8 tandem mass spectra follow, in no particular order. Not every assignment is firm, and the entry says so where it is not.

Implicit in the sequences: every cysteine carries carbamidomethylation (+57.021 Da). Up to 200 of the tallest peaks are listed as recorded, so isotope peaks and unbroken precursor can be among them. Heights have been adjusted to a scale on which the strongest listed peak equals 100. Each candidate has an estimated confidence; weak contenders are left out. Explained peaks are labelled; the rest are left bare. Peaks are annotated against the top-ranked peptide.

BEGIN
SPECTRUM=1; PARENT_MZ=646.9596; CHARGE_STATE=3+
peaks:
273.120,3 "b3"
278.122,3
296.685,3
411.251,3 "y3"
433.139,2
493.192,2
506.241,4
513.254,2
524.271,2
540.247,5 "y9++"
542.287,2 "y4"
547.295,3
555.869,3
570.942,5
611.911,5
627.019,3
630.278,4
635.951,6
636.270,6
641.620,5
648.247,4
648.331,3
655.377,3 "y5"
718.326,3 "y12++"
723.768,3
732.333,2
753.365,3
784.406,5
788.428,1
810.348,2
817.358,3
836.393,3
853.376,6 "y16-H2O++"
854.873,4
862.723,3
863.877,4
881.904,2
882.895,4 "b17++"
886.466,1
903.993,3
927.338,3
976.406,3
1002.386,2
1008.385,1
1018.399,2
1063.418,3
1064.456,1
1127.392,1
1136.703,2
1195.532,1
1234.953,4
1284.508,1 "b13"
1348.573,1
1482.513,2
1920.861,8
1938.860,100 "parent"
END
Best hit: SQGGSSLQDGSLELMVHR, carrying a calcium ion in place of two protons (+37.947 Da) at an undetermined site
ID confidence: low
Measured neutral mass: 1937.857 Da

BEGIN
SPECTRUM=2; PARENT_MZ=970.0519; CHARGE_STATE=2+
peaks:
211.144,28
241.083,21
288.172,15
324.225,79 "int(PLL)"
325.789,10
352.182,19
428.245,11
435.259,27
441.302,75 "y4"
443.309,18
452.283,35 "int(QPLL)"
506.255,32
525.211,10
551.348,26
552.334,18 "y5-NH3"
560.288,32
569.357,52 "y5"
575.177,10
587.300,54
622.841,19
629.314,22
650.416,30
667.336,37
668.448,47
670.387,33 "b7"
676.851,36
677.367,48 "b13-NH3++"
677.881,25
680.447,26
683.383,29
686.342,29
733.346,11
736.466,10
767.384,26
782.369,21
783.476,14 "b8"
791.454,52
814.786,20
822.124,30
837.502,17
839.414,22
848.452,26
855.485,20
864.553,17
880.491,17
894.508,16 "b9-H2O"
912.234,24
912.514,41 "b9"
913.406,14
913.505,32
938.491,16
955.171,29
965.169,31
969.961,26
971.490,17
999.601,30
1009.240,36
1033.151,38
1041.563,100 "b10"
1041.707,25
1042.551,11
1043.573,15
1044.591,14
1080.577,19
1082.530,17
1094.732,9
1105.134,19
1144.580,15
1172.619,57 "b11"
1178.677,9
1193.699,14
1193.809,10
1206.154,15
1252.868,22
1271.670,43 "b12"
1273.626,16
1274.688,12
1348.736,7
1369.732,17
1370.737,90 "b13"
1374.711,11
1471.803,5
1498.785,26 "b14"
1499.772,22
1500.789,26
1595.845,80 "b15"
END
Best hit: KGGISNILEEMVVQPLLV
ID confidence: very high
Calculated monoisotopic mass: 1938.0860 Da
Precursor mass error: +1.7 ppm
Bond coverage: 9 of 17
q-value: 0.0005
Protein: T-complex protein 1 subunit delta (Cct4, P80315)
Measured neutral mass: 1938.089 Da

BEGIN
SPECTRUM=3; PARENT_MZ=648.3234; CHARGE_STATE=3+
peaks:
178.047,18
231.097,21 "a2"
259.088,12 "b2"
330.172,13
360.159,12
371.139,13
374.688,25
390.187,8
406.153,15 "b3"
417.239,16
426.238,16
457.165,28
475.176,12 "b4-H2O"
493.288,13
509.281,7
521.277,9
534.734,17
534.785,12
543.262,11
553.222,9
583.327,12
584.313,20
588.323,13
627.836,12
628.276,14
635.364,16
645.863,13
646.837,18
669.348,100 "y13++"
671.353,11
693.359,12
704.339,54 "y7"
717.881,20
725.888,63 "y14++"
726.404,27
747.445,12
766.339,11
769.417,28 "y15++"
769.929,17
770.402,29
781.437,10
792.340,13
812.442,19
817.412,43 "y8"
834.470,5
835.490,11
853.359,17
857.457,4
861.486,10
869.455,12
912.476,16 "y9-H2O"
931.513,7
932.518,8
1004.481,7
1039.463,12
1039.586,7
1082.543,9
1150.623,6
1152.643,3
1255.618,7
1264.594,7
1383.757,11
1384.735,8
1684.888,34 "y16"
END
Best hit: EEFSLGNVHLIGYSLGAH
ID confidence: high
Calculated monoisotopic mass: 1941.9585 Da
Precursor mass error: -5.2 ppm
Bond coverage: 6 of 17
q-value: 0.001
Protein: Endothelial lipase (Lipg, Q9WVG5)
Measured neutral mass: 1941.948 Da

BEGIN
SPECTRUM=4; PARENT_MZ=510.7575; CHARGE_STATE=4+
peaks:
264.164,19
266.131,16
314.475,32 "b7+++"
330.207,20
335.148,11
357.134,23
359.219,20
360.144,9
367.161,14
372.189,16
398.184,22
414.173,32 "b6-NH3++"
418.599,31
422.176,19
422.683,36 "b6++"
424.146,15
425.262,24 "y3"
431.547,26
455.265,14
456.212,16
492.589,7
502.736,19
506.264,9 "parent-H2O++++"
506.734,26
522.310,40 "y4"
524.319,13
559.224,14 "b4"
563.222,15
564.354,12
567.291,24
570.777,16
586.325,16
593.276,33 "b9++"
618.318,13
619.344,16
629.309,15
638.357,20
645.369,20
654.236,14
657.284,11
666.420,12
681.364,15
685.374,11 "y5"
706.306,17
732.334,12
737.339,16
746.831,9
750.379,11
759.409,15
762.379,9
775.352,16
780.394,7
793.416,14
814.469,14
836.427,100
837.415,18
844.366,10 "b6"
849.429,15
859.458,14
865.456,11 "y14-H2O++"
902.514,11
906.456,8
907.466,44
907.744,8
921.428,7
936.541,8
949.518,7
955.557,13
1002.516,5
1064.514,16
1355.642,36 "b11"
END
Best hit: [Delta:H(2)C(2)]-HEEHERPPFVAYPHLR
ID confidence: low
Measured neutral mass: 2039.001 Da

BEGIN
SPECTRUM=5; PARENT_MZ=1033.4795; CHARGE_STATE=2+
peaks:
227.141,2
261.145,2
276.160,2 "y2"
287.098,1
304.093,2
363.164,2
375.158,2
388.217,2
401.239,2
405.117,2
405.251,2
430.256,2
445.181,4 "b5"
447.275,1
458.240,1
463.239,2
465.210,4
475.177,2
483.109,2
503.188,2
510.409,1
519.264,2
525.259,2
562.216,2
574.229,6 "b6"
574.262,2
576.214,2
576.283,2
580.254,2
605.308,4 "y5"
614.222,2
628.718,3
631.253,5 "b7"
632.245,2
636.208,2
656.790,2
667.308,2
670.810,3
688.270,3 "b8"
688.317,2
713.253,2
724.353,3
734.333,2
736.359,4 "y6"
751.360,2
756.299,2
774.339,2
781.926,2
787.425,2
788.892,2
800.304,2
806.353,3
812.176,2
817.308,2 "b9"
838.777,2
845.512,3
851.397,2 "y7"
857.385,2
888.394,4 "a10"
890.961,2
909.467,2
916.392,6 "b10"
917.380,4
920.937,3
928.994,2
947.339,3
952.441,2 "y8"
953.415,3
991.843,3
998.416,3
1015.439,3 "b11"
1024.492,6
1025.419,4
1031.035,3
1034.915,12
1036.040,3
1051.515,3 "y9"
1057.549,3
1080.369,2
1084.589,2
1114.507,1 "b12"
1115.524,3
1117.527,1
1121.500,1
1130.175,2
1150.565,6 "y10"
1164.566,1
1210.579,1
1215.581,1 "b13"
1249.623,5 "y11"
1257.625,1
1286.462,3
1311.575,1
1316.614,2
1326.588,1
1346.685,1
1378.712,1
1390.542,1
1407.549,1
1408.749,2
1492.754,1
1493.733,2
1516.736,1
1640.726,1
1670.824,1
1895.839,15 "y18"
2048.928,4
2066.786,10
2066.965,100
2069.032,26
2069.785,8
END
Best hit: GLGCGEGGEVVVTDMDTIEK
ID confidence: very high
Calculated monoisotopic mass: 2064.9344 Da
Precursor mass error: +4.9 ppm
Bond coverage: 13 of 19
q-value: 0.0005
Protein: Ubiquitin-like modifier-activating enzyme 1 (Uba1, Q02053)
Measured neutral mass: 2064.944 Da

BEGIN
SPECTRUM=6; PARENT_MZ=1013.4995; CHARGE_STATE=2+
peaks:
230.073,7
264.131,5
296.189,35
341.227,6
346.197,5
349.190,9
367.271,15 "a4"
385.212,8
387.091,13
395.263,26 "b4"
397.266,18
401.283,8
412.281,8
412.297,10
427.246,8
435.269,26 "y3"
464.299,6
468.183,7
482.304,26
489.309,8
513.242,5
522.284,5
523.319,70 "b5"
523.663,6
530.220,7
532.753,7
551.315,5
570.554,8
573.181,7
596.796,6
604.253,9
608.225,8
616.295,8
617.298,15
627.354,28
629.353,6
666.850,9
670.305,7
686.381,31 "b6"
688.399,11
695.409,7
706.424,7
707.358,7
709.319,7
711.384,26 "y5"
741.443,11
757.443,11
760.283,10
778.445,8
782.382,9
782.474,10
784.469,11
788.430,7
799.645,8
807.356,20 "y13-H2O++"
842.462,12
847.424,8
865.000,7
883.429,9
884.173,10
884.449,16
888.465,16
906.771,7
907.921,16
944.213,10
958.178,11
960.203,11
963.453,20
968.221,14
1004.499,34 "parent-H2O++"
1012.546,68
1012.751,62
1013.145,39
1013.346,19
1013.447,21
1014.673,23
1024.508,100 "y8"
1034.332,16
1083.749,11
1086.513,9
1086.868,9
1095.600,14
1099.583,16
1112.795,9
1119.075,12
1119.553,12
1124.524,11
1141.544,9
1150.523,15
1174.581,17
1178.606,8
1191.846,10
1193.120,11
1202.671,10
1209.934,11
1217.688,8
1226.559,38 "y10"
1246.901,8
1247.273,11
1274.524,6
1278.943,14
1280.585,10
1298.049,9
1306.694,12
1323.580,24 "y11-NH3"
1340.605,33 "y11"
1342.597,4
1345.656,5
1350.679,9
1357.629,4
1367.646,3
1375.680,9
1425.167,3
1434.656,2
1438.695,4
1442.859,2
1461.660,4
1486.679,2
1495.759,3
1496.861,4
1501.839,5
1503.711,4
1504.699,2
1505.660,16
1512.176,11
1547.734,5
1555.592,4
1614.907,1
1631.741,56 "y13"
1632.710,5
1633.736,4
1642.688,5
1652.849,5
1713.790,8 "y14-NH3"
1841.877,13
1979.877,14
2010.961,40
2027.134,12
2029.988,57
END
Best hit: [Delta:H(2)C(2)]-VGLVQYNSDPTDEFFLR
ID confidence: low
Measured neutral mass: 2024.984 Da

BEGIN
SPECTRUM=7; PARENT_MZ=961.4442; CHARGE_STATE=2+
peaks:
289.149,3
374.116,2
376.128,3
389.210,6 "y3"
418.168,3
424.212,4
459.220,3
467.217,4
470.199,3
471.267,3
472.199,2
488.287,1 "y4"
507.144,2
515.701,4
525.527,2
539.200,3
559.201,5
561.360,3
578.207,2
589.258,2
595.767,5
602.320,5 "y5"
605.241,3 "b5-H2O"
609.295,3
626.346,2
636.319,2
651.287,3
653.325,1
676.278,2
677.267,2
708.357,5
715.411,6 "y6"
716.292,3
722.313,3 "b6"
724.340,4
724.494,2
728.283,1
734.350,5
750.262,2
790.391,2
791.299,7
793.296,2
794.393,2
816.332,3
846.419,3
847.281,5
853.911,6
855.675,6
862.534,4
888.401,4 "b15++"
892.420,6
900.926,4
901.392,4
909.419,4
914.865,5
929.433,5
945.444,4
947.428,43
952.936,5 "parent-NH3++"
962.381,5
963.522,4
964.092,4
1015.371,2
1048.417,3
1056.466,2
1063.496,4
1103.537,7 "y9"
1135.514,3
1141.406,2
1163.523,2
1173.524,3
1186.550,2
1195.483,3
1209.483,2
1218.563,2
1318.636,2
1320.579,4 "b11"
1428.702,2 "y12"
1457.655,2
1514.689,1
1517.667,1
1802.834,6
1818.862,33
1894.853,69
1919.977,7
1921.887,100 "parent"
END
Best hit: M[Oxidation]SMKEVD[Dehydrated]EQMLNVQNK
ID confidence: very low
Close rivals: M[Oxidation]SMKE[Dehydrated]VDEQMLNVQNK [very low]; M[Oxidation]S[Dehydrated]MKEVDEQMLNVQNK [very low]
Positional isomers that this scan does not fully resolve.
Measured neutral mass: 1920.874 Da

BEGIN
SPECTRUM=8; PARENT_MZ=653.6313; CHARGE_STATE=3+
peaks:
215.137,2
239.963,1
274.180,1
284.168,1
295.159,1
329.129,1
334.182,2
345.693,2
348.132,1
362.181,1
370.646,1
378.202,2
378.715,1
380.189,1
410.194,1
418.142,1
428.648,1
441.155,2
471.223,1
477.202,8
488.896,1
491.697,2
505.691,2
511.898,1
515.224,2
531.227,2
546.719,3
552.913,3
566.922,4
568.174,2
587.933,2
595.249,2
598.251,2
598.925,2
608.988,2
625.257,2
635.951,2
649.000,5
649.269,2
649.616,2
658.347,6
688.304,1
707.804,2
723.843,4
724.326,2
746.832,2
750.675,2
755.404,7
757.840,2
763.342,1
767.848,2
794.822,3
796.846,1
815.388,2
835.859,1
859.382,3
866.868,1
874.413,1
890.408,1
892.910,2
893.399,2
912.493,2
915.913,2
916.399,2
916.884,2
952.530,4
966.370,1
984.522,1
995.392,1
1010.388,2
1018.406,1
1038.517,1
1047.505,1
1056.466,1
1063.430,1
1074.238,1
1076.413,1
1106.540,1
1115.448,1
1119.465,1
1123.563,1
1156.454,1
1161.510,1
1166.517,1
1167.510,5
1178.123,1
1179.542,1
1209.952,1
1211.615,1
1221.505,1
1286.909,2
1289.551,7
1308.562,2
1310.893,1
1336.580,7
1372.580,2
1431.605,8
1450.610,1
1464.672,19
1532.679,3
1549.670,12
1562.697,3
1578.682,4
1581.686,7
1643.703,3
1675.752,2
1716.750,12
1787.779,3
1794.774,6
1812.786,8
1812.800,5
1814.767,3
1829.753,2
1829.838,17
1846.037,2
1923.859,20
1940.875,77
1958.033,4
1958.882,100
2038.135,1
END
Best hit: no confident match
Measured neutral mass: 1957.872 Da

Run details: The sample analysed here came from Mus musculus. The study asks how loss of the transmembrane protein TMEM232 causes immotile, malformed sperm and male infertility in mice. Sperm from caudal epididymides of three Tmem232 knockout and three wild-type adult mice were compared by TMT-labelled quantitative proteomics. The sample was digested using trypsin. Instrument of acquisition: timsTOF Pro. Peaks come from MaxQuant's processed lists, in which most multiply charged fragments are given as 1+.